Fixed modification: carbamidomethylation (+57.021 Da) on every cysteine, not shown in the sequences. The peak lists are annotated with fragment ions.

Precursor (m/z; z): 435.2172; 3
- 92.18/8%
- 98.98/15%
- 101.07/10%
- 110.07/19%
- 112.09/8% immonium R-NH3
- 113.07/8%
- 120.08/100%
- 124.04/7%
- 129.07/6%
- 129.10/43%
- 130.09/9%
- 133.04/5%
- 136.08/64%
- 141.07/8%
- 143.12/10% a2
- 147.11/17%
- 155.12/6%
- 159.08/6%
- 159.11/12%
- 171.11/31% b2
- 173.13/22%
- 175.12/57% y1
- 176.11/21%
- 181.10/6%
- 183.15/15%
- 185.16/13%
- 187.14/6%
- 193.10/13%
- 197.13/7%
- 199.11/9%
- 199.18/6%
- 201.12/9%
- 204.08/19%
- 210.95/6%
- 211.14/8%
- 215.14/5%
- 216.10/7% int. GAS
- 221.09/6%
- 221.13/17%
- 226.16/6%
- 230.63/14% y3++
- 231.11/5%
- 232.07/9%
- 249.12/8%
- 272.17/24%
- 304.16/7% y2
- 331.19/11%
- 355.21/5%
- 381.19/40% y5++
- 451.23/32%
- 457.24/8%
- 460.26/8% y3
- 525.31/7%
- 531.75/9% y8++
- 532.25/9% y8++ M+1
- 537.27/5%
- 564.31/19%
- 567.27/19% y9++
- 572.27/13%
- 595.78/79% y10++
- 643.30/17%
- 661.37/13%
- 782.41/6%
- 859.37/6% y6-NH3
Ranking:
1. LGASVDWDRER, 0.99
PTMs: none | Elemental formula: C55H86N18O19 | Calculated mass: 1302.6317 Da | Mass error: -1.4 ppm | Source protein: Valine--tRNA ligase (valS, B6EMT0) | Location: 132-142 | Observed mass: 1302.630 Da
Probably co-isolated: KVNDDAPLFER (3+), giving y3 451.23, b4 457.24, y4 564.31, b5 572.27, b6 643.30, y5 661.37

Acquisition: Sampled organism(s): Aliivibrio salmonicida LFI1238. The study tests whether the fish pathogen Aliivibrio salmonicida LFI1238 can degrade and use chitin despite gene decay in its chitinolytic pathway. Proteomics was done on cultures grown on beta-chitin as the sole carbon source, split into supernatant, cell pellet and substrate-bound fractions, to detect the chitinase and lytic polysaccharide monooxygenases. Sample conditions: strain: LFI1238; medium: minimal medium with 1% beta-chitin as sole carbon source; time: mid-exponential phase. Proteolysis was carried out with trypsin. Acquired on Q Exactive with HCD.